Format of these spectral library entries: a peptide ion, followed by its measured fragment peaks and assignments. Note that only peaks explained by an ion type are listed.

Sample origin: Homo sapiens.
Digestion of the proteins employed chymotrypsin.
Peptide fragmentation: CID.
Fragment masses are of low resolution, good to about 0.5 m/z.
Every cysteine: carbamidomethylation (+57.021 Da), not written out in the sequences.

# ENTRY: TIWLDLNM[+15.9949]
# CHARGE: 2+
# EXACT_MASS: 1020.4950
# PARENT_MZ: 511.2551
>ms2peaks
1) mz 187.2; I 42; label a_2
2) mz 215.1; I 29; label b_2
3) mz 280.2; I 58; label y_2
4) mz 393.2; I 34; label y_3
5) mz 401.2; I 47; label b_3
6) mz 490.2; I 38; label y_4-18
7) mz 502.3; I 93; label p-18^2+
8) mz 621.4; I 24; label y_5
9) mz 629.3; I 37; label b_5
10) mz 742.5; I 62; label b_6
11) mz 790.3; I 19; label y_6-17
12) mz 807.4; I 100; label y_6
13) mz 808.2; I 27; label y_6 iso1
14) mz 856.4; I 25; label b_7
Certainty: 0.85

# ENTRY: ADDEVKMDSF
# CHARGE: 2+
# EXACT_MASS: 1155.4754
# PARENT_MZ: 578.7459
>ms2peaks
1) mz 284.1; I 4; label b_3-18
2) mz 413.2; I 55; label b_4-18
3) mz 414.2; I 7; label b_4-18 iso1
4) mz 431.1; I 5; label b_4
5) mz 530.2; I 7; label b_5
6) mz 569.7; I 100; label p-18^2+
7) mz 627.3; I 10; label y_5
8) mz 658.2; I 4; label b_6
9) mz 904.4; I 6; label b_8
10) mz 970.5; I 5; label y_8
11) mz 991.4; I 9; label b_9
Certainty: 0.99

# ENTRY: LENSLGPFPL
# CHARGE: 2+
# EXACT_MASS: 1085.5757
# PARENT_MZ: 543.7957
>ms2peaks
1) mz 229.1; I 34; label y_2
2) mz 357.1; I 5; label b_3
3) mz 426.1; I 3; label b_4-18
4) mz 444.1; I 6; label b_4
5) mz 473.3; I 8; label y_4
6) mz 512.2; I 5; label y_5-18
7) mz 530.3; I 100; label y_5
8) mz 531.3; I 20; label y_5 iso1
9) mz 534.7; I 28; label p-18^2+
10) mz 557.3; I 49; label b_5
11) mz 558.3; I 9; label b_5 iso1
12) mz 614.3; I 5; label b_6
13) mz 643.3; I 9; label y_6
14) mz 730.5; I 3; label y_7
15) mz 840.4; I 5; label b_8-18
16) mz 841.4; I 17; label b_8-17
17) mz 842.4; I 5; label b_8-17 iso1
18) mz 858.4; I 51; label b_8
19) mz 859.4; I 14; label b_8 iso1
Certainty: 0.99